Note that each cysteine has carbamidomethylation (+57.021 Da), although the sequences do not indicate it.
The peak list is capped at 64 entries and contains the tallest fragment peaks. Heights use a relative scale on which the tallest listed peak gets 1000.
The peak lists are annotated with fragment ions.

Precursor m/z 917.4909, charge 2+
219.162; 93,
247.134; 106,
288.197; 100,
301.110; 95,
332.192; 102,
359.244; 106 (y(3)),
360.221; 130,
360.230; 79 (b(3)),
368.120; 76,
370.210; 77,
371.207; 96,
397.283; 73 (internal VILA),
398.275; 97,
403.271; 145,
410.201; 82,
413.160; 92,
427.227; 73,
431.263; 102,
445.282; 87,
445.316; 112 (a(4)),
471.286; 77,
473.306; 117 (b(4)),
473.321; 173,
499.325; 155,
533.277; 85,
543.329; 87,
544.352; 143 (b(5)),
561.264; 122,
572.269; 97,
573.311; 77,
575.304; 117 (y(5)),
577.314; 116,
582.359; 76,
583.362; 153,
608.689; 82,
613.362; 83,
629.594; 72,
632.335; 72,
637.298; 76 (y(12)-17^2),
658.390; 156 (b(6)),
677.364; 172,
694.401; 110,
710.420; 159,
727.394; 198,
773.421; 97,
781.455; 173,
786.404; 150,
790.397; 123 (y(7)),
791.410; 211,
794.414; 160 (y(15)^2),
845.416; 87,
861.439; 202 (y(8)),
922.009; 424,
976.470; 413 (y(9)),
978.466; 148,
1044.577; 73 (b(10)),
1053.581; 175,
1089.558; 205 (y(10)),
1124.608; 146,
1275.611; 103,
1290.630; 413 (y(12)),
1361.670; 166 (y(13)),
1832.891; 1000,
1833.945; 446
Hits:
1. FVILANSLDANTSEAIR | firm
Molecular formula: C80H132N22O27
Theoretical neutral mass: 1832.9632 Da
Precursor error: +2.2 ppm
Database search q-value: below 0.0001
From protein: Conserved hypothetical membrane protein (CCNA_01724, A0A0H3C8N5)
Residues: 187-203
Neutral mass: 1832.967 Da
Stretches of unproven order: F1-V2, N11-T12, S13-E14, A15-R17

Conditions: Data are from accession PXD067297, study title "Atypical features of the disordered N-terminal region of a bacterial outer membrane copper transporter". The sample originates from Caulobacter vibrioides NA1000. Sample conditions: strain: NA1000; medium: PYE. Cleaved with trypsin. Spectra from timsTOF Pro.